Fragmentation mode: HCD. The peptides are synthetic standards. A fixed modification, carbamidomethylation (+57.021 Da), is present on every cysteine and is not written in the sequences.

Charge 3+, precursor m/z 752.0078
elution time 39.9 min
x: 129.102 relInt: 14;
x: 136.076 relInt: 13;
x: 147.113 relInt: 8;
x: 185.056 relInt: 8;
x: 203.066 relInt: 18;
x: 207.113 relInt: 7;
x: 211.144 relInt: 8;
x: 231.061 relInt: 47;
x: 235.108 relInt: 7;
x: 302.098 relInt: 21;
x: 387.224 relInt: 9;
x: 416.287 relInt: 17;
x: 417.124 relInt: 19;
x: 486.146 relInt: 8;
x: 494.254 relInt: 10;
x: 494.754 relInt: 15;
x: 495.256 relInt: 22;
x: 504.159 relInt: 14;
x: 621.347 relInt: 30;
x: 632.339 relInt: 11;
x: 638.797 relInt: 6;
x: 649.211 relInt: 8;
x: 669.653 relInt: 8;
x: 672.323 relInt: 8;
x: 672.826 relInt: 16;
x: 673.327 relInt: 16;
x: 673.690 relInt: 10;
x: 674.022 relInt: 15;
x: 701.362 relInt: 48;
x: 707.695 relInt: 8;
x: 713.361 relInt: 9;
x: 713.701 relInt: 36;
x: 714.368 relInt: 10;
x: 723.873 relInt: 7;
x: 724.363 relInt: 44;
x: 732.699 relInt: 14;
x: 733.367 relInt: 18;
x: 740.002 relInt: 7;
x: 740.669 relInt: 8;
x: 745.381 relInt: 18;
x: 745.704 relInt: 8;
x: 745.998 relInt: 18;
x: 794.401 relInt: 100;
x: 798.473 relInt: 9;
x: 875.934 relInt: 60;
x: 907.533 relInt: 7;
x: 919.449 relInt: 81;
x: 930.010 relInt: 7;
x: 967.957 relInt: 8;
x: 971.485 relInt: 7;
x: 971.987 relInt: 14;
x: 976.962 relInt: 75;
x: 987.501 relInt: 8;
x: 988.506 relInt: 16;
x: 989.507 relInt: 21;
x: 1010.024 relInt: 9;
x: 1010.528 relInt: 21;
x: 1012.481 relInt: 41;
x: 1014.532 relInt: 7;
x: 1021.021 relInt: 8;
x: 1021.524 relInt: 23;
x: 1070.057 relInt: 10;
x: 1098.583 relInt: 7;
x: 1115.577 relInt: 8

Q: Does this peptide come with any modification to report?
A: No, there is none to report.

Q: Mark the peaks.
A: 147.113 y1 +K | 416.287 y4 +LGV | 798.473 y8 | 621.347 y12(2+) | 701.362 y13(2+) +C | 794.401 y14(2+) +W | 875.934 y15(2+) +Y | 919.449 y16(2+) +S | 976.962 y17(2+) +D | 1012.481 y18(2+) +A | 231.061 b2 +DD | 302.098 b3 +A | 417.124 b4 +D | 504.159 b5 +S | 129.102 y1-18 | 967.957 y17-18(2+) | 486.146 b5-18 | 649.211 b6-18 | 203.066 a2 | 745.998 parent-18(3+) | 136.076 immonium Y

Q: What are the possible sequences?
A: DDADSYWCGTERPGIDLGVK
Chance of being right: 99%

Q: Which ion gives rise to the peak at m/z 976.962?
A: Identity of m/z 976.962: y17(2+) - the last 17 residues (DSYWCGTERPGIDLGVK), charge 2+.